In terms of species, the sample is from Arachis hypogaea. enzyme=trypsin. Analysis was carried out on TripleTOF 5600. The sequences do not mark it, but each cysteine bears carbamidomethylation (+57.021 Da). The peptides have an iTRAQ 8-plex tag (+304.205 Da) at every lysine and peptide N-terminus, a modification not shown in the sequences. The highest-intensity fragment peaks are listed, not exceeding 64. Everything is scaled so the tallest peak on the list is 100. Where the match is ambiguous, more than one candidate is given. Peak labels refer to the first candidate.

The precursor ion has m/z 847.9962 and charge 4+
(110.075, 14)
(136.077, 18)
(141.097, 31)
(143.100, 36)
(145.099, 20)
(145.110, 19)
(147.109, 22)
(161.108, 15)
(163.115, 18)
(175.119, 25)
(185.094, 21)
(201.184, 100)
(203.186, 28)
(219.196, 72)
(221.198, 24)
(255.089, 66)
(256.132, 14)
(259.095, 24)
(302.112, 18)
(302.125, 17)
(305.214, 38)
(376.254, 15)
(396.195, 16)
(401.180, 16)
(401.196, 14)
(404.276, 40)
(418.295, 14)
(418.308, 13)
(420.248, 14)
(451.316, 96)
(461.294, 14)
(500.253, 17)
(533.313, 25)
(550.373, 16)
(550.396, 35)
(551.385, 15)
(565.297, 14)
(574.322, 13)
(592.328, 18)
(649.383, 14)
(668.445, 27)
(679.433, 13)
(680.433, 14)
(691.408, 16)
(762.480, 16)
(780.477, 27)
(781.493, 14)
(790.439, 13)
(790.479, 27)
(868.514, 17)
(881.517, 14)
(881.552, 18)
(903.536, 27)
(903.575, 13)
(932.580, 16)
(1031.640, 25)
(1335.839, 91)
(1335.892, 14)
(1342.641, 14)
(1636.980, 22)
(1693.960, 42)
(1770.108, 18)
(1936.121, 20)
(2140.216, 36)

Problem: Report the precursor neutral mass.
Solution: In daltons, 3387.956, from (m/z − 1.00728) × 4.

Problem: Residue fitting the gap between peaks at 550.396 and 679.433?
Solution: The difference is 129.037, which corresponds to glutamate (E), residue mass 129.043.

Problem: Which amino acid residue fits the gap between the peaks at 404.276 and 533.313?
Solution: The gap is 129.037, which matches glutamate (E), residue mass 129.043.

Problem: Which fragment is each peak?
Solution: 305.214 (intact tag), 404.276 (b1), 451.316 (y1), 500.253 (int(PGM[+15.9949]VV)), 533.313 (b2), 550.396 (y2), 679.433 (y3), 762.480 (y4-H2O), 780.477 (y4), 868.514 (b11(2+)), 881.517 (y5), 903.536 (b6), 1335.839 (b7), 1636.980 (b10), 1936.121 (b13), 2140.216 (b15)

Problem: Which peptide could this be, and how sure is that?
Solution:
  VETGVLKPGM[+15.9949]VVTFGPTGLTTEVK (95%)

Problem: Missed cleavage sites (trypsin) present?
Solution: No, none.